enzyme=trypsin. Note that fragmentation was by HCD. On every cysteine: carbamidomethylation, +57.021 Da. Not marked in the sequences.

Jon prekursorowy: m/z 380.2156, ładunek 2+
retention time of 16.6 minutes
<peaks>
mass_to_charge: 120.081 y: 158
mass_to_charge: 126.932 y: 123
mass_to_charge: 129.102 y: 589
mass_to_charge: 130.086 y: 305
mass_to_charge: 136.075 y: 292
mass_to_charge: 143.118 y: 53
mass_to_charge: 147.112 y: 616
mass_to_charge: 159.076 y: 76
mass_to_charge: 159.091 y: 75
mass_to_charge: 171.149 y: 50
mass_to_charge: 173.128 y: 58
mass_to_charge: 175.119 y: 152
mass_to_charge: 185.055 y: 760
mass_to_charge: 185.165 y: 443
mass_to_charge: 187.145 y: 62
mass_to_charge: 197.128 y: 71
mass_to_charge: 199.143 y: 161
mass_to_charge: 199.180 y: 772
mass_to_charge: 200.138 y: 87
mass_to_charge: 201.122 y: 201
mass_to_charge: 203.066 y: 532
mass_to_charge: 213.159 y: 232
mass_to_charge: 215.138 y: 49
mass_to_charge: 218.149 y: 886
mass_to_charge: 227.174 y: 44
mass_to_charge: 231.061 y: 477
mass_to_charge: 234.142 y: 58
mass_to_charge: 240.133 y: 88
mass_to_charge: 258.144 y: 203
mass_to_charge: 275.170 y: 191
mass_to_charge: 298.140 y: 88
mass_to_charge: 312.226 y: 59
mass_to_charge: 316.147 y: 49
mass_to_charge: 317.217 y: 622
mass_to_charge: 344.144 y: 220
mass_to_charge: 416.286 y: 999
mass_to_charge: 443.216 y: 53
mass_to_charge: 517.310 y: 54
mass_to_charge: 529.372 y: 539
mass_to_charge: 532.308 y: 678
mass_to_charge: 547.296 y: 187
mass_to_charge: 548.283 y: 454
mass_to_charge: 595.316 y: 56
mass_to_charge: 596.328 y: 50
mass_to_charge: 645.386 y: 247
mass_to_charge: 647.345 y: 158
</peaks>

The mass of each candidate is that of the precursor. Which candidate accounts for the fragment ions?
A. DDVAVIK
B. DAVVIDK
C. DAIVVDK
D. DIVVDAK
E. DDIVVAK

E. How many b and y ions match? 3 for A, 1 for B, 1 for C, 2 for D and 8 for E.

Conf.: 99%
Ion assignments:
416.286: y4+
218.149: y2+
317.217: y3+
147.112: y1+
129.102: y1-H2O+
529.372: y5+
203.066: a2+
231.061: b2+
185.165: internal-IV-CO
130.086: y1-NH3+
213.159: internal-IV
344.144: b3+
201.122: y2-NH3+
199.143: internal-VV
200.138: y2-H2O+
312.226: internal-IVV
443.216: b4+
171.149: internal-VV-CO
316.147: a3+